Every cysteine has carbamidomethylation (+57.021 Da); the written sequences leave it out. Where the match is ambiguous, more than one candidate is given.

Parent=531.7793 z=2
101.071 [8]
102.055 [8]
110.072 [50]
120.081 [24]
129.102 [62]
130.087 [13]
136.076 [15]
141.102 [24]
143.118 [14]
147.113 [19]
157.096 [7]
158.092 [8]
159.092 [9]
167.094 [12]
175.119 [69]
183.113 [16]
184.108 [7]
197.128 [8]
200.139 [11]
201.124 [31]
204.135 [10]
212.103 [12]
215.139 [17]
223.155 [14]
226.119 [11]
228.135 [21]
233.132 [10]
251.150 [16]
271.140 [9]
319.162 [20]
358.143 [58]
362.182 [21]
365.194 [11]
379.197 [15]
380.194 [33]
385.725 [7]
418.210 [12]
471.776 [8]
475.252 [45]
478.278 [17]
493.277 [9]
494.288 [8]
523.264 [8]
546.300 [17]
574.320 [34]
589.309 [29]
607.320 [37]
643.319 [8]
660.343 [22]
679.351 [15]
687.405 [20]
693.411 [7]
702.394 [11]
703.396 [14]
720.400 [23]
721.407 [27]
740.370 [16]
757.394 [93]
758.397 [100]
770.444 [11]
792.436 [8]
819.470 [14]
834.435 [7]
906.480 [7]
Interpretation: EVM(ox)IVGVGDK
Probability correct: 0.99
Modifications: oxidation on M3 | Formula: C45H79N11O16S | Theoretical neutral mass: 1061.5427 Da | Precursor mass error: +1.3 ppm | Explained intensity: 25% | Bond coverage: 6 of 9 | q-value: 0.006 | Neutral mass: 1061.544 Da
Assigned peaks: {"102.055": "a1", "129.102": "y1-18", "130.087": "y1-17", "147.113": "y1", "201.124": "a2", "319.162": "y3", "358.143": "b3-18", "475.252": "y5", "523.264": "p-17(2+)", "574.320": "y6", "687.405": "y7", "770.444": "y8-64", "834.435": "y8"}
Likely co-fragmented peptide: ELHINLIPNKQDR/3 at m/z 530.63, with y1 175.119, b3 380.194, b4 493.277, y4 546.300, b5 607.320, y5 660.343, b6 720.400, y6 757.394

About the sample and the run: Derived from Equus caballus. Sample conditions: material: embryo (conceptus). Peptides were produced with trypsin as the protease. Mass spectrometer: Q Exactive HF. Fragmentation method: HCD.